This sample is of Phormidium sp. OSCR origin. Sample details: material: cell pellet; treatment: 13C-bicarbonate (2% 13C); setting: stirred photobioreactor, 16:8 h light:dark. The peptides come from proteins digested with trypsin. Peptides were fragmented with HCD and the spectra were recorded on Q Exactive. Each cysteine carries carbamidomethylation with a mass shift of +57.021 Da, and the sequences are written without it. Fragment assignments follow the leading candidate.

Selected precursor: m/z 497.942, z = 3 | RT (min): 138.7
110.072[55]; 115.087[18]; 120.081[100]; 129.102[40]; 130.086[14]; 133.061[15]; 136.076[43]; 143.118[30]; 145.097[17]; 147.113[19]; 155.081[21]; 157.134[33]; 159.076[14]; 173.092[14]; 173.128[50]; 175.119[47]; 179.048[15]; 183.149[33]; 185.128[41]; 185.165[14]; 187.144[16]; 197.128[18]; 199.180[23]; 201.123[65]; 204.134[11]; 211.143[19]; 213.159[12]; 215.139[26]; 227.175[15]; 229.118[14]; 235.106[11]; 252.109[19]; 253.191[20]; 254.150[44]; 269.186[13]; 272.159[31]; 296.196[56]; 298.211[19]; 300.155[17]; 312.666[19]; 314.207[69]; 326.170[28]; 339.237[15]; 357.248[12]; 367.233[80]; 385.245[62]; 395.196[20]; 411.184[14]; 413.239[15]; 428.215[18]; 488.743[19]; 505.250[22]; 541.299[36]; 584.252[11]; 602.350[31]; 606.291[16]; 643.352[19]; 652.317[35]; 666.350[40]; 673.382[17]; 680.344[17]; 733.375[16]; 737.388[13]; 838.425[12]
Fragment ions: {"y1 +K": 147.11, "y3 +TM[Oxidation]": 395.20, "y6 +GTI": 666.35, "y7 +A": 737.39, "b4": 428.22, "b5 +L": 541.30, "y1-H2O": 129.10, "y1-NH3": 130.09, "y6-CH4SO": 602.35, "b4-NH3": 411.18}
Interpretation: QADLLITAGTITM[Oxidation]K
Probability: 0.85
Also possible: another sequence or form (0.15)
Modifications: oxidation on M13; Bond coverage: 6 of 13; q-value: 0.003; Neutral mass: 1490.804 Da